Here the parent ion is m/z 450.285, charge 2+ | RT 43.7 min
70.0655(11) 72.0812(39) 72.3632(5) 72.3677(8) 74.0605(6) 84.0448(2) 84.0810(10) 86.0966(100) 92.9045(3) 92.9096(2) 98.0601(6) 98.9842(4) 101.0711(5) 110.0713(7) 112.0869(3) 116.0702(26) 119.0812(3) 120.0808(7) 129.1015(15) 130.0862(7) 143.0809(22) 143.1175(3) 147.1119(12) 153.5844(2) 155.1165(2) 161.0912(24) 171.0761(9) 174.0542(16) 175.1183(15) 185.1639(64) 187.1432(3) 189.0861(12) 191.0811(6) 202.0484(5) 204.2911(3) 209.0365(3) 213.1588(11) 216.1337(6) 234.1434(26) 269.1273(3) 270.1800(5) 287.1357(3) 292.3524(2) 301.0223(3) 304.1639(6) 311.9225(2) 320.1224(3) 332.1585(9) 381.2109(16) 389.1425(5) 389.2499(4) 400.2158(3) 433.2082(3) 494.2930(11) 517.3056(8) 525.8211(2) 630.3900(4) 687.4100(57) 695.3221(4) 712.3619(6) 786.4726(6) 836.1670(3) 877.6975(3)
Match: LVGLQTLR (secure)
Modified residues: none
Molecular formula: C40H74N12O11
Calculated monoisotopic mass: 898.5600 Da
Bonds covered: 6 of 7
Organism: Nitrospira moscoviensis
Order taken from the database: T6-L7
Annotation:
* 175.1183 = y1
* 389.2499 = y3
* 517.3056 = y4
* 630.3900 = y5
* 687.4100 = y6
* 786.4726 = y7
* 213.1588 = b2
* 270.1800 = b3
* 494.2930 = b5-NH3
* 185.1639 = a2
* 400.2158 = GLQT internal
* 72.0812 = imm V
* 74.0605 = imm T
* 84.0448 = imm Q-NH3
* 86.0966 = imm L/I
* 101.0711 = imm Q
* 112.0869 = imm R-NH3

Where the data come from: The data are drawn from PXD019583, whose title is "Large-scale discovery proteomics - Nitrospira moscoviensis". Taxonomy: Nitrospira moscoviensis. Recorded for this sample: run type: fraction series; strain: M-1; genome: NZ_CP011801.1; material: cells; medium: NOB mineral salts medium with nitrite; setting: membrane bioreactor, steady state; extract: soluble protein fraction, high pH reversed-phase fractionated; fraction: high pH fraction 7. The proteins were cleaved with trypsin. The spectra were recorded on Q Exactive.